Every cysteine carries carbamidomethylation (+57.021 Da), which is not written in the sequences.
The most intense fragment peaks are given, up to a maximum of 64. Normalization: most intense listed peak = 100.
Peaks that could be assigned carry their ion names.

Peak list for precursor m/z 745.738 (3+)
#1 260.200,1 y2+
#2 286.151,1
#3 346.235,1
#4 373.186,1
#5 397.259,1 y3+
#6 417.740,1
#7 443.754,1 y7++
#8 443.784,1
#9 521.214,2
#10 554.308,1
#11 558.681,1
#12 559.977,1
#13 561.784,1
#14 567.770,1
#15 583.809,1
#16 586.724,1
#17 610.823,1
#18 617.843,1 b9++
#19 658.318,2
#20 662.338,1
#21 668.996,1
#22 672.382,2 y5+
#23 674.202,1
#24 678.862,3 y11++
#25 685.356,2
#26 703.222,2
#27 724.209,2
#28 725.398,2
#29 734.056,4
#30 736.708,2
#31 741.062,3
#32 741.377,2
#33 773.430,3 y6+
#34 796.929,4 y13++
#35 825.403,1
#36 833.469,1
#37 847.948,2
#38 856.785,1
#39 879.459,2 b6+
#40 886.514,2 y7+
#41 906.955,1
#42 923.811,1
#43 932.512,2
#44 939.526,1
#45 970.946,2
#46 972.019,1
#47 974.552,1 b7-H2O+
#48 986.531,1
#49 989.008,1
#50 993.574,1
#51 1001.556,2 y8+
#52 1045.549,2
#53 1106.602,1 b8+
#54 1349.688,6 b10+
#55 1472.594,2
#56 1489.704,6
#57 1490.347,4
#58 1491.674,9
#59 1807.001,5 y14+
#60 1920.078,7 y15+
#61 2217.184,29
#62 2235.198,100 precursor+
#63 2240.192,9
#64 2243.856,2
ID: EWIK[+86.0368]HVLNQDLTFQHIK
Est. probability: 85%
PTMs: hydroxyisobutyrylation on K4
Molecular formula: C104H159N27O28
Protein match: Lysophospholipase-like protein 1 (Lyplal1, Q3UFF7)
Protein positions: 40-56
Precursor neutral mass: 2234.192 Da
Residues the ladder does not order: E1-W2, H5-V6, L7-N8, F13-Q14, I16-K17

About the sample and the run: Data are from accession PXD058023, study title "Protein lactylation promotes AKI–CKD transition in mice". Sample: Mus musculus. Experimental condition: material: kidney. The digest was prepared with trypsin. Instrument | timsTOF Pro. Multiply charged fragments may be listed at their singly charged m/z, since the data were charge-deconvoluted.